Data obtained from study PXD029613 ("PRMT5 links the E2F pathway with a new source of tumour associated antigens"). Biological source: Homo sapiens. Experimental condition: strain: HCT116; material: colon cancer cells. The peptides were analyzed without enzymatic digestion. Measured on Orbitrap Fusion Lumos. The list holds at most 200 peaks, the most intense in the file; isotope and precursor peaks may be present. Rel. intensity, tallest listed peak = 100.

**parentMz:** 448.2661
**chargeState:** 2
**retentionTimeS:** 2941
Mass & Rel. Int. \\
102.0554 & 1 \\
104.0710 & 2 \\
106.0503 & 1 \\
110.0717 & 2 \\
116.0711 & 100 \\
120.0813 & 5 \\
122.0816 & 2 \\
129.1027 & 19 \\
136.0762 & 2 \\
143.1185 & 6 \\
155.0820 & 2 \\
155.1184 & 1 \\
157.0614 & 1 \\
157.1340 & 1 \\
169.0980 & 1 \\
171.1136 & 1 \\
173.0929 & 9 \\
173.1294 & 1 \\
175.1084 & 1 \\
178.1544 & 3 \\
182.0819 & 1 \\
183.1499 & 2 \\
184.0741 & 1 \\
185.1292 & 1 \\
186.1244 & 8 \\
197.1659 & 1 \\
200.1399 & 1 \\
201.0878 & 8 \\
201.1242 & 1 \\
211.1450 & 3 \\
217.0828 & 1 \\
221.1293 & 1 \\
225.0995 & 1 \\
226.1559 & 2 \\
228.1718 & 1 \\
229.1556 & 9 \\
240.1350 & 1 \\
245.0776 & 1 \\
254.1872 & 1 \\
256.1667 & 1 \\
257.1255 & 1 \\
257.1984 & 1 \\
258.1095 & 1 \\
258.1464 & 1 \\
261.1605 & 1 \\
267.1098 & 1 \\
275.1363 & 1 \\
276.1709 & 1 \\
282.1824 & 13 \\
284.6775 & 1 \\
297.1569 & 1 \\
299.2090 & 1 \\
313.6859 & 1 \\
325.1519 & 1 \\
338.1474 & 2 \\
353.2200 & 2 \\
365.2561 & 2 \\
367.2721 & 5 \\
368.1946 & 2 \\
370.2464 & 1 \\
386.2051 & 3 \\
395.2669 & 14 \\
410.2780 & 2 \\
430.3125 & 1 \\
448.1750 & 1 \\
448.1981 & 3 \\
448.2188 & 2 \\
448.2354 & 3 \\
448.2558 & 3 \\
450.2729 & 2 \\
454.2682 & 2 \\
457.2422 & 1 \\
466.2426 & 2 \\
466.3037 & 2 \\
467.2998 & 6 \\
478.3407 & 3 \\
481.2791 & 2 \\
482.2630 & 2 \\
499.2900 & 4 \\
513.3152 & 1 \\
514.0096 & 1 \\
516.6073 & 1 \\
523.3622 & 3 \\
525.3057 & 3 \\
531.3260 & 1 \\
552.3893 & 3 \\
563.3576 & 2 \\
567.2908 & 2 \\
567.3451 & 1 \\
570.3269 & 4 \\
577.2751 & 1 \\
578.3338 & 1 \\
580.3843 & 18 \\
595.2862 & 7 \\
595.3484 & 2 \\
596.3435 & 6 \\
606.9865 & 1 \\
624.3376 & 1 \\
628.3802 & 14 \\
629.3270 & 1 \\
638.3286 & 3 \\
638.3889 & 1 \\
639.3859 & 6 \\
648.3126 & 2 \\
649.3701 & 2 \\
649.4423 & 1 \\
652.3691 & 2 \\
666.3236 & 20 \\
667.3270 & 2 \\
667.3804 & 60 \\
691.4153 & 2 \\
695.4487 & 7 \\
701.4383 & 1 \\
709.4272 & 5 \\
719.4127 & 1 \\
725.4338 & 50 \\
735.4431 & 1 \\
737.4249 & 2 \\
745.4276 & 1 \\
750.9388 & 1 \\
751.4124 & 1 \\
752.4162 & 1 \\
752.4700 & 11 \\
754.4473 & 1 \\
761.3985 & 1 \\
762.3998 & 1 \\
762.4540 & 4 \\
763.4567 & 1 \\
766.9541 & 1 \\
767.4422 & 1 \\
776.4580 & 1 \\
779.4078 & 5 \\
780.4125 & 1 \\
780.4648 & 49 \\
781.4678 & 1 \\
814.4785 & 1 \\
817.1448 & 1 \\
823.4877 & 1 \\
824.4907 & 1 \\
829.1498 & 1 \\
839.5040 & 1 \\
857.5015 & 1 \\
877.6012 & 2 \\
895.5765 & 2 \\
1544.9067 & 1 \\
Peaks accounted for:
116.0711,y1+
229.1556,y2+
695.4487,y7+
201.0878,b2+
258.1095,b3+
386.2051,b4+
596.3435,b6+
667.3804,b7+
780.4648,b8+
211.1450,y2-H2O+
282.1824,y3-H2O+
395.2669,y4-H2O+
368.1946,b4-H2O+
578.3338,b6-H2O+
649.3701,b7-H2O+
762.4540,b8-H2O+
173.0929,a2+
639.3859,a7+
752.4700,a8+
157.1340,internal LA-CO
185.1292,internal LA
186.1244,internal GK
226.1559,internal KP
410.2780,internal KPLA
102.0554,immonium E
763.4567,b8-H2O+ isotope
781.4678,b8+ isotope
Peptide: AEGKPLALP (80%) or KEAAVPALP (5%)
The fragments do not clearly separate these candidates.
Measured neutral mass: 894.518 Da